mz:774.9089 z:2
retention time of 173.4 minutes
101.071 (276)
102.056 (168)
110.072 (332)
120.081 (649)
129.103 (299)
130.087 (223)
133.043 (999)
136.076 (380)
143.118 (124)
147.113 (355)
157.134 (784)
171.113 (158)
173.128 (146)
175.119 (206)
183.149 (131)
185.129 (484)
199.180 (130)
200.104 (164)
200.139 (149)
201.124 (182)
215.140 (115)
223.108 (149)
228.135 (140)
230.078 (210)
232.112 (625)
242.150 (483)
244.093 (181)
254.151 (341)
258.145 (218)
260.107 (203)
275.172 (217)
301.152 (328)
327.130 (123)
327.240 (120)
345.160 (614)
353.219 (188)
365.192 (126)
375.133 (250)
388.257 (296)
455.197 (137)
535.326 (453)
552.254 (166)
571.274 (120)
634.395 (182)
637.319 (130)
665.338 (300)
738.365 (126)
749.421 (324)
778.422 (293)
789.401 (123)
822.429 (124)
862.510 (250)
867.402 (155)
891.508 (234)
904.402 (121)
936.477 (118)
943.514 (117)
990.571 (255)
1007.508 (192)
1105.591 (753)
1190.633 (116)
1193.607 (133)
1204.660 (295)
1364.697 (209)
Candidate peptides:
- ALC(+57.02)VDQLDVFLQK: 99%
Modified residues: carbamidomethylation on C3
Mass error: +1.0 ppm
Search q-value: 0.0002
Neutral mass: 1547.803 Da
Peak identities:
- Imm-C(cam), 133.043
- a2, 157.134
- y9, 1105.591
- Imm-F, 120.081
- b3, 345.160
- b2, 185.129
- y4, 535.326
- y1, 147.113
- y6, 749.421
- y1-H2O, 129.103
- y3, 388.257
- y10, 1204.660
- Imm-Q, 101.071
- y8, 990.571
- internal-C(+57.02)VD, 375.133
- y7, 862.510
- y1-NH3, 130.087
- y2-NH3, 258.145
- y2, 275.172
- y11, 1364.697
- y5, 634.395

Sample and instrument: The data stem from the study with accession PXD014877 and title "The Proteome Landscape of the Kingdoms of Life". The sample: organism: Gallus gallus; fraction: high-pH fraction 7. The protease used was trypsin. Acquisition: HCD on Q Exactive.